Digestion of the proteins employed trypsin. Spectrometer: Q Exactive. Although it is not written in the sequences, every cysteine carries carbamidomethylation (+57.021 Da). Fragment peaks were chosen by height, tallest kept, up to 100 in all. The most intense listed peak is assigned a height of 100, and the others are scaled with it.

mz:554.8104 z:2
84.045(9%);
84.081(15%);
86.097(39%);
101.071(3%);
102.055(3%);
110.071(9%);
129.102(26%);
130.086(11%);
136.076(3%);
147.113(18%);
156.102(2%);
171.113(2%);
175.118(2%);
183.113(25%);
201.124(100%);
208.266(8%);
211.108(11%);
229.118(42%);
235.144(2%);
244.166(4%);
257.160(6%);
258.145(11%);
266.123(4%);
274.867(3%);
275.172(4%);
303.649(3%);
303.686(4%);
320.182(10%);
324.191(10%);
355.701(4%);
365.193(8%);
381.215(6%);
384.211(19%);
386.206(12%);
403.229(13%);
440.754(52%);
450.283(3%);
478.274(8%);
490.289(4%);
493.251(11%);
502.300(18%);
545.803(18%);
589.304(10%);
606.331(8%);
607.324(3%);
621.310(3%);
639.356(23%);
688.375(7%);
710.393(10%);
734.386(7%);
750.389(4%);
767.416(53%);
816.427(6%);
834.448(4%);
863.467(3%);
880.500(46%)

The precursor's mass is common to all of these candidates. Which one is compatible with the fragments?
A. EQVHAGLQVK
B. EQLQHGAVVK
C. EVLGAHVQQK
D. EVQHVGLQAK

Chosen: C (EVLGAHVQQK). Matched b and y ions: 2 for A, 2 for B, 16 for C and 5 for D.

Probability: 99%
Marked peaks: immonium E-H2O at 84.05 | immonium K-NH3 at 84.08 | immonium L/I at 86.10 | immonium Q at 101.07 | a1 at 102.06 | immonium H at 110.07 | y1-H2O at 129.10 | y1-NH3 at 130.09 | y1 at 147.11 | int. LG at 171.11 | a2 at 201.12 | b2-H2O at 211.11 | b2 at 229.12 | y2-H2O at 257.16 | y2-NH3 at 258.15 | int. GAH at 266.12 | y2 at 275.17 | y5^2+ at 320.18 | b3-H2O at 324.19 | y6^2+ at 355.70 | int. HVQ at 365.19 | b4-H2O at 381.22 | y7^2+ at 384.21 | y3-NH3 at 386.21 | y3 at 403.23 | y8^2+ at 440.75 | y9^2+ at 490.29 | int. HVQQ at 493.25 | y4 at 502.30 | parent-H2O^2+ at 545.80 | b6-H2O at 589.30 | b6 at 607.32 | y5 at 639.36 | b7-H2O at 688.38 | y6 at 710.39 | y7-NH3 at 750.39 | y7 at 767.42 | b8 at 834.45 | y8-NH3 at 863.47 | y8 at 880.50